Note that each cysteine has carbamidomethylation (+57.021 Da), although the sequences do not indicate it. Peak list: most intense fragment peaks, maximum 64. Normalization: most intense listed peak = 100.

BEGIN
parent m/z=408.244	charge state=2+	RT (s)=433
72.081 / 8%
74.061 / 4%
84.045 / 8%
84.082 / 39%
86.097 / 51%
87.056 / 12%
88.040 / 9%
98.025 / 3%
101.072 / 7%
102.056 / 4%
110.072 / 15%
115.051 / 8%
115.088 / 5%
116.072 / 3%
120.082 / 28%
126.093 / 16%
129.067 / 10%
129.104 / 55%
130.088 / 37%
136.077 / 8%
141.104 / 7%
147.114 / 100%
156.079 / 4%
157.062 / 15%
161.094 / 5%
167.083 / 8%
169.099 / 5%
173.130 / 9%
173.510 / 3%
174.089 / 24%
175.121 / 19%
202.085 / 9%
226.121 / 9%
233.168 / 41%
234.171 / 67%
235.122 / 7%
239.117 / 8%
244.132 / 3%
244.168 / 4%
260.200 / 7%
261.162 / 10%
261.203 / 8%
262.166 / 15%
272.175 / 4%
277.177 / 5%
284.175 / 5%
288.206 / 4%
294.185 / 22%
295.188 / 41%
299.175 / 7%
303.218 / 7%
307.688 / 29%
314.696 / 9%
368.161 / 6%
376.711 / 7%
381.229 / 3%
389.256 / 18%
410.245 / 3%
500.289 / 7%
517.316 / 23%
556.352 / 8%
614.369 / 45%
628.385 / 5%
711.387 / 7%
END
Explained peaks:
m/z 84.045: imm Q-NH3
m/z 84.082: imm K-NH3
m/z 86.097: imm L/I
m/z 87.056: imm N
m/z 101.072: imm Q
m/z 129.104: y1-H2O
m/z 130.088: y1-NH3
m/z 147.114: y1
m/z 226.121: b2-NH3
m/z 260.200: y2
Putative peptide: KNQGQIK
Reliability: 0.75
Measured neutral mass: 814.473 Da

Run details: Material from Saccharomyces cerevisiae was analysed. The sample: method: nano C18 LC, Orbitrap Fusion DDA, label-free. Protease for the digest: trypsin. Fragmentation was carried out by HCD.